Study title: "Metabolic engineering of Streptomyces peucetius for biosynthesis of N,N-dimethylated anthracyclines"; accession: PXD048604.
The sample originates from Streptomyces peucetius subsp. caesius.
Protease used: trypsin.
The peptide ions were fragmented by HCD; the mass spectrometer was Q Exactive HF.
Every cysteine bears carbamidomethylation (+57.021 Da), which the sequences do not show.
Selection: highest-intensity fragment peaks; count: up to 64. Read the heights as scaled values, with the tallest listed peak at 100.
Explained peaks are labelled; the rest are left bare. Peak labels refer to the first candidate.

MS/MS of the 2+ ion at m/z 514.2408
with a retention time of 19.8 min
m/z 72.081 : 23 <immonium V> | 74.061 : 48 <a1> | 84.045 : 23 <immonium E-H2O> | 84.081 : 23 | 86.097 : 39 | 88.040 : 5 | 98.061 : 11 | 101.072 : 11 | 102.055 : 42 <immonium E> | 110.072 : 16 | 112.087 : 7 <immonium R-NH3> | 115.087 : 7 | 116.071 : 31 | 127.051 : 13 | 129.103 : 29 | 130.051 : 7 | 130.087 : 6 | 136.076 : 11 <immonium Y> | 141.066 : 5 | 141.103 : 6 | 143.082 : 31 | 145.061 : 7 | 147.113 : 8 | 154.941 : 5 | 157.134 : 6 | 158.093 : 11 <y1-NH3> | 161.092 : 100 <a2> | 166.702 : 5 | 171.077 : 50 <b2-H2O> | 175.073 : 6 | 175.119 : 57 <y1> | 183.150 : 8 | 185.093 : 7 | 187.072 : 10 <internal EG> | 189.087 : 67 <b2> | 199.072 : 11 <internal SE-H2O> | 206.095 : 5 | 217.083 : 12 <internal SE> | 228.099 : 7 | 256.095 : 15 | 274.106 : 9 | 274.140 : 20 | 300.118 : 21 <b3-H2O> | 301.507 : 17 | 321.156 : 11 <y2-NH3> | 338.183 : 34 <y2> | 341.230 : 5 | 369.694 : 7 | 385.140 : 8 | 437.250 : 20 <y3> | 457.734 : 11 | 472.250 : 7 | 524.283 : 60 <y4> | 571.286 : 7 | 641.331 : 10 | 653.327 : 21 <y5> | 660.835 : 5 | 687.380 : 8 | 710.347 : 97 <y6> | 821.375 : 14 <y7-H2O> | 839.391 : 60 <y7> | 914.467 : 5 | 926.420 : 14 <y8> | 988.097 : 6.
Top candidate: TSEGESVYR
Match confidence: confident, 99%
Modifications: none
Monoisotopic mass: 1026.4618 Da
Error: +5.1 ppm
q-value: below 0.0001